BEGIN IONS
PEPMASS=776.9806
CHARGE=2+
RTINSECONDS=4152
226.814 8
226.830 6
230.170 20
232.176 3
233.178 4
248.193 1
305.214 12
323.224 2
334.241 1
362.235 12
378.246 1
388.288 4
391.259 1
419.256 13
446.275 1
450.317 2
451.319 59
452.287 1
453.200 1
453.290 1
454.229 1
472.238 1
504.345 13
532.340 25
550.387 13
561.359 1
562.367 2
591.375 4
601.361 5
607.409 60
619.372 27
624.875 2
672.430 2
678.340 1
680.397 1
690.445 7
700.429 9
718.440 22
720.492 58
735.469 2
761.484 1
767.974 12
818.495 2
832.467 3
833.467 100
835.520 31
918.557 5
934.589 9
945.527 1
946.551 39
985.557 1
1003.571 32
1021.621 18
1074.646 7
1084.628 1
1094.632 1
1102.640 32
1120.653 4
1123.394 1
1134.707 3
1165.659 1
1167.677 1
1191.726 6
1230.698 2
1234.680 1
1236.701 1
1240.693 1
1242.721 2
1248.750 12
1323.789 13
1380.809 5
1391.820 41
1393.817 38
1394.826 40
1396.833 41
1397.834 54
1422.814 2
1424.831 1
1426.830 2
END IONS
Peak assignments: 451.319 is y(1) +K(tmtpro), 550.387 is y(2) +V, 607.409 is y(3) +G, 720.492 is y(4) +I, 835.520 is y(5) +D, 934.589 is y(6) +V, 1021.621 is y(7) +S, 1134.707 is y(8) +L, 1191.726 is y(9) +G, 362.235 is b(1) +(tmtpro)-G, 419.256 is b(2) +G, 532.340 is b(3) +L, 619.372 is b(4) +S, 718.440 is b(5) +V, 833.467 is b(6) +D, 946.551 is b(7) +I, 1003.571 is b(8) +G, 1102.640 is b(9) +V, 818.495 is y(5)-NH3, 601.361 is b(4)-H2O, 700.429 is b(5)-H2O, 985.557 is b(8)-H2O, 1084.628 is b(9)-H2O, 334.241 is a(1), 391.259 is a(2), 504.345 is a(3), 591.375 is a(4), 690.445 is a(5), 918.557 is a(7), 1074.646 is a(9), 767.974 is precursor-H2O(2+), 305.214 is cleaved tag
Plausible peptides: {"(tmtpro)-GGLSVDIGVK(tmtpro)": "99%"}
Backbone bonds with an ion: 9 of 9
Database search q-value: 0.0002
From protein: Small ribosomal subunit protein bS1 (rpsA, Q6MP05)
Residues: 152-161
Organism: Bdellovibrio bacteriovorus

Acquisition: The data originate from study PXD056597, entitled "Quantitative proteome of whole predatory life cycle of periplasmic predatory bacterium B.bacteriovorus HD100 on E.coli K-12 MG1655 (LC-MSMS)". The sample material stems from Bdellovibrio bacteriovorus HD100. Sample details: strain: HD100 and K-12 MG1655; material: cell pellet; genotype: wild type; medium: Ca/HEPES buffer. The sample was digested using trypsin. The instrument used was Orbitrap Fusion Lumos.